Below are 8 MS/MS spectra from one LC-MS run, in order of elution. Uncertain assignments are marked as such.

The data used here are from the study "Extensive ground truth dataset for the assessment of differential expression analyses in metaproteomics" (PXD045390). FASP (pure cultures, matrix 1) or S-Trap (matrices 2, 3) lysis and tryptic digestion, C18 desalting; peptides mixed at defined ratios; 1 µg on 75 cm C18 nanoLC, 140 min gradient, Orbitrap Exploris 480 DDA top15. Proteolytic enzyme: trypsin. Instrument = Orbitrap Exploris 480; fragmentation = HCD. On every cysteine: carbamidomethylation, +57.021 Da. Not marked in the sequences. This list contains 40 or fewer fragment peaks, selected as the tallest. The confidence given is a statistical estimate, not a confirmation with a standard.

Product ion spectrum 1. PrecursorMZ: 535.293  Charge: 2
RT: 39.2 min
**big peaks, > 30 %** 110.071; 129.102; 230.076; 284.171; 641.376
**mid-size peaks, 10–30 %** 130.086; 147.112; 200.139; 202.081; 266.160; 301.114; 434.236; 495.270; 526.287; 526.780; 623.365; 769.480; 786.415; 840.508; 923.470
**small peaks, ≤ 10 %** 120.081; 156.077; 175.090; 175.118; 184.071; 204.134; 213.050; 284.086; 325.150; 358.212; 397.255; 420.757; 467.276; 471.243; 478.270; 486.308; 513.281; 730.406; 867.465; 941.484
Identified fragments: 641.38 y5 | 129.10 y1-H2O | 110.07 immonium H | 230.08 b2 | 284.17 y2 | 301.11 b3 | 147.11 y1 | 200.14 int(AK) | 786.42 b7 | 840.51 y7 | 526.78 precursor-NH3++ | 266.16 y2-H2O | 495.27 int(PFIH) | 526.29 precursor-H2O++ | 130.09 y1-NH3 | 923.47 b8 | 202.08 a2 | 420.76 y7++ | 397.26 y3 | 358.21 int(PFI) | 478.27 y8++ | 284.09 b3-NH3 | 213.05 b2-NH3 | 120.08 immonium F | 486.31 int(KPFI)
Rank 1: NDAKPFIHK - 99%

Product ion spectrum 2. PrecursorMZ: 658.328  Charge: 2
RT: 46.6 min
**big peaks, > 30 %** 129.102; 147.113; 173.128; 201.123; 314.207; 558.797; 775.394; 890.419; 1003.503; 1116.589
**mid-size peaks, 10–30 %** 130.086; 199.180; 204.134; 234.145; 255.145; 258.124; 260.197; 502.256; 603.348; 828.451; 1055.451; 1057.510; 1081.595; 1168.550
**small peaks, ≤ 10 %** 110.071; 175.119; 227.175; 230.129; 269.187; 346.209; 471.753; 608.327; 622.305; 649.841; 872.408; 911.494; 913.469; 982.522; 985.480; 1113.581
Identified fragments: 147.11 y1 | 129.10 y1-H2O | 1055.45 b9 | 260.20 y2 | 1057.51 y9 | 130.09 y1-NH3 | 1168.55 b10 | 258.12 b2 | 828.45 y7 | 471.75 y8++ | 230.13 a2 | 622.31 y10++
Rank 1: AWDNPRGEELK at M+1 - 99%

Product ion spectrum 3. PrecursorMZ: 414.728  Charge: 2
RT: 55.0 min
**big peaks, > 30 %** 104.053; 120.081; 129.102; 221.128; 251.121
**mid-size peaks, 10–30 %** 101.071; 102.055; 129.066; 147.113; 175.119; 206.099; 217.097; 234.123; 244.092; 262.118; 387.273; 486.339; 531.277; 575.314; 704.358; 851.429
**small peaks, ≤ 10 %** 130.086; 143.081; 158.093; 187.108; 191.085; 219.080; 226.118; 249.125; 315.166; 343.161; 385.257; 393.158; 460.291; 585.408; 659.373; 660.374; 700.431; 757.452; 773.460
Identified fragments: 104.05 immonium M | 129.10 y1-H2O | 147.11 y1 | 130.09 y1-NH3 | 158.09 a2
Rank 1: NAGLPMPK at M+1 - 30%

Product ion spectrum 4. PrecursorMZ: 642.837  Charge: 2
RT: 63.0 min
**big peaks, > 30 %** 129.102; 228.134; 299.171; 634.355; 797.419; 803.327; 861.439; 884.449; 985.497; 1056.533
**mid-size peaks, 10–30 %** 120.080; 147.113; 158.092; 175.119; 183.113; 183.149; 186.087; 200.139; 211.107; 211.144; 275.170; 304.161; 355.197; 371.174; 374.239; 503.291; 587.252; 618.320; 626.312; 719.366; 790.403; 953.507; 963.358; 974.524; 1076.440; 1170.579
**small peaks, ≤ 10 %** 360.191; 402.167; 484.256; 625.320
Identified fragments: 228.13 b2 | 634.36 y6 | 884.45 y8 | 1056.53 y10 | 985.50 y9 | 129.10 y1-H2O | 797.42 y7 | 299.17 b3 | 275.17 y3 | 1170.58 y11 | 211.11 b2-NH3 | 200.14 a2 | 158.09 int(NA-CO) | 186.09 int(NA) | 374.24 y4 | 147.11 y1 | 360.19 int(PYV)
Rank 1: INATSYPYVGAK at M+1 - 99%

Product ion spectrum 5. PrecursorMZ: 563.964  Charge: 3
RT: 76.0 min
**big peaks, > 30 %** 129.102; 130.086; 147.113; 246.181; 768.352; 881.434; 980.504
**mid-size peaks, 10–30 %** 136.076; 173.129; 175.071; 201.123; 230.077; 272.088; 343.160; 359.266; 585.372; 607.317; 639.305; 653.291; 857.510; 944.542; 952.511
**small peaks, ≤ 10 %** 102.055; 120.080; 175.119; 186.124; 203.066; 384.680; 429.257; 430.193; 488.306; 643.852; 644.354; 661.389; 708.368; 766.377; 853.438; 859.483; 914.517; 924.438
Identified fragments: 147.11 y1 | 129.10 y1-H2O | 130.09 y1-NH3 | 857.51 y8 | 944.54 y9 | 272.09 b3-H2O | 175.07 a2 | 343.16 int(IND) | 203.07 b2 | 661.39 y6 | 644.35 y12++ isotope | 430.19 int(SIND) | 429.26 y8++ | 643.85 y12++
Rank 1: DSSINDISPVALSDKK at M+1 - 90%

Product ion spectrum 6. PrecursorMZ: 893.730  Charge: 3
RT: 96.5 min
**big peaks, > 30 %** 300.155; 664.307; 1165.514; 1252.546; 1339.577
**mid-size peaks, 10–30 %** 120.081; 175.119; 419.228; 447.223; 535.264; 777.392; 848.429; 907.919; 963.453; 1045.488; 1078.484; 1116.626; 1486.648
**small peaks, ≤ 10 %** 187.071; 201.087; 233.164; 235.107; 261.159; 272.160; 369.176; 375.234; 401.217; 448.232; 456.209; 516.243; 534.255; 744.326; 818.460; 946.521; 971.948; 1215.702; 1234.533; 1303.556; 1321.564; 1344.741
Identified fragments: 1252.55 b22++ | 120.08 immonium F | 1045.49 y18++ | 175.12 y1 | 907.92 y16++ | 971.95 y17++ | 201.09 b2
Rank 1: EADCIFQSTVGNELSDRYTGEMR at M+1 - 60%

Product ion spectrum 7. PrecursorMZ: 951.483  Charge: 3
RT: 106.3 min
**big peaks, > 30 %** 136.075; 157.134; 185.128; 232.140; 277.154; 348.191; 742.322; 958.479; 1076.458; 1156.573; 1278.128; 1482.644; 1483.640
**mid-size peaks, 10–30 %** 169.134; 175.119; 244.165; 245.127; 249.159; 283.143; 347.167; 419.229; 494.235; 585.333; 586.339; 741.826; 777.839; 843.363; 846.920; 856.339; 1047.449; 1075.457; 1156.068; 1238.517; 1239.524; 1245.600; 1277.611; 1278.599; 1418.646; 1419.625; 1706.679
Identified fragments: 185.13 b2 | 958.48 y8 | 1156.57 y21++ isotope | 157.13 a2 | 1277.61 y23++ | 1156.07 y21++ | 175.12 y1
Rank 1: ALIDQGVDILTQHTDTTAPMQVAEQR at M+1 - 60%

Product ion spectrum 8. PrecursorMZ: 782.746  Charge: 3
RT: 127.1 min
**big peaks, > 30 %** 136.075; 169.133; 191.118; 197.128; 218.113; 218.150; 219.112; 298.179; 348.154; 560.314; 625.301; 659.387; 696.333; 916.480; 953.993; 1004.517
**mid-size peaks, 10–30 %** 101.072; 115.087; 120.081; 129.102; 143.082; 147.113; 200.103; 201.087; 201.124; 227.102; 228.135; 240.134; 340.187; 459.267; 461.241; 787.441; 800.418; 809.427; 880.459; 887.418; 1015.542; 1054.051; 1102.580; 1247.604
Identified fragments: 1004.52 y19++ | 953.99 y18++ | 916.48 y8 | 560.31 y5 | 659.39 y6 | 1015.54 y9 | 787.44 y7 | 459.27 y4 | 115.09 a2 | 1054.05 y20++ | 1102.58 y21++ | 240.13 b3 | 101.07 immonium Q | 143.08 b2
Rank 1: AAPVTGADEIASLLVEQVTGQVR with a sodium ion in place of a proton (+21.982 Da) (unlocalised) - 40%